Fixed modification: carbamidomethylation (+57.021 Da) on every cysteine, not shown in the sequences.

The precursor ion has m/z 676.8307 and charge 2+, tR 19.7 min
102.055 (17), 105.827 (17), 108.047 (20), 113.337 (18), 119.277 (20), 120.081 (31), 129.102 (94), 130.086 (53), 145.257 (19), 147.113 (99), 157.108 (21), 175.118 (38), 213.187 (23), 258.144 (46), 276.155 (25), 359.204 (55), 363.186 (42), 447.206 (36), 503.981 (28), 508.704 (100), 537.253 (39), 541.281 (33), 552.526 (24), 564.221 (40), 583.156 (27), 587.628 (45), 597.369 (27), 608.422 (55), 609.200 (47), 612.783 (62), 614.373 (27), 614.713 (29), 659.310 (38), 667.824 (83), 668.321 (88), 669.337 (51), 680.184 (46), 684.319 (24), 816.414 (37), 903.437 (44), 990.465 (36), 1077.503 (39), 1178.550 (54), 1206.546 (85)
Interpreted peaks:
mz,ion
147.113,y1
276.155,y2
363.186,y3
537.253,y5
684.319,y6
541.281,b4
669.337,b5
816.414,b6
903.437,b7
990.465,b8
1077.503,b9
1206.546,b10
129.102,y1-18
130.086,y1-17
258.144,y2-18
1178.550,y10-18
667.824,p-18^2+
668.321,p-17^2+
102.055,Imm-E
120.081,Imm-F
Best match: RQQQQFSSSEK 99%
Modified residues: none; Matched intensity: 54%; Protein match: Trimeric intracellular cation channel type B (Tmem38b, Q9DAV9); Position in protein: 248-258

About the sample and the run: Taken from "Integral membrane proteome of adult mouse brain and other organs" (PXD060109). The specimen is from Mus musculus. Sample conditions: genotype: wild type; material: lung; extract: integral membrane fraction (carbonate-extracted); time: adult. Proteins were proteolysed with trypsin.